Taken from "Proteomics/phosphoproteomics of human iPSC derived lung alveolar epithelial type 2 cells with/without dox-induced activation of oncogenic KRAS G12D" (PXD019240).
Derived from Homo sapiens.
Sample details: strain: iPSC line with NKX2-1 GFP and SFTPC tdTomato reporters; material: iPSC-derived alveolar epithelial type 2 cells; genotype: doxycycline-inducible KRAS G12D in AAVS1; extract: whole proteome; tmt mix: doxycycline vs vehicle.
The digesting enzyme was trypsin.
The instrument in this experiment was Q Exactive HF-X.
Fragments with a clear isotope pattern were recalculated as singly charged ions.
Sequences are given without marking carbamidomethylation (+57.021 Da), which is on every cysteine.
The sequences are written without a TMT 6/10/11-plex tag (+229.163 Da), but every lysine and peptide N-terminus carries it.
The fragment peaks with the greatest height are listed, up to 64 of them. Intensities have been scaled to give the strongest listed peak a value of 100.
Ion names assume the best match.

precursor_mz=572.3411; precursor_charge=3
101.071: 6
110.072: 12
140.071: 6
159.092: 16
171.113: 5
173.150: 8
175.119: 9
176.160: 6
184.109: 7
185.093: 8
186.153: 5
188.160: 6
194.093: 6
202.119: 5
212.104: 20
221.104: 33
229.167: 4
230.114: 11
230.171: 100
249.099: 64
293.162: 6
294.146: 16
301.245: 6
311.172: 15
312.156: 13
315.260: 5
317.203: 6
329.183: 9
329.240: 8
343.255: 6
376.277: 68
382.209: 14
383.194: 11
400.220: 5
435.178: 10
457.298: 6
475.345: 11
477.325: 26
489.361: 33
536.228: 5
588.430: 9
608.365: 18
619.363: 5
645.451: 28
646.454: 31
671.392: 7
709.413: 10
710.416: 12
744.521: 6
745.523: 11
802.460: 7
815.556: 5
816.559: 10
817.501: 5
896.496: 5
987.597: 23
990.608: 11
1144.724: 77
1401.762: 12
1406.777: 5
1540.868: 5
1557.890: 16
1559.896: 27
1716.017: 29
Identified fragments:
- 376.277: y1
- 619.363: y3
- 317.203: b1
- 101.071: imm Q
- 230.171: tag ion
Best match: SFFKQNEK
Confidence: probable
Modifications: only the fixed ones; Monoisotopic mass: 1714.0022 Da; Error: -0.4 ppm; From protein: Craniofacial development protein 1 (CFDP1, Q9UEE9); Protein positions: 191-198; Organism: Homo sapiens; Observed mass: 1714.001 Da; Stretches of unproven order: F2-Q5, N6-E7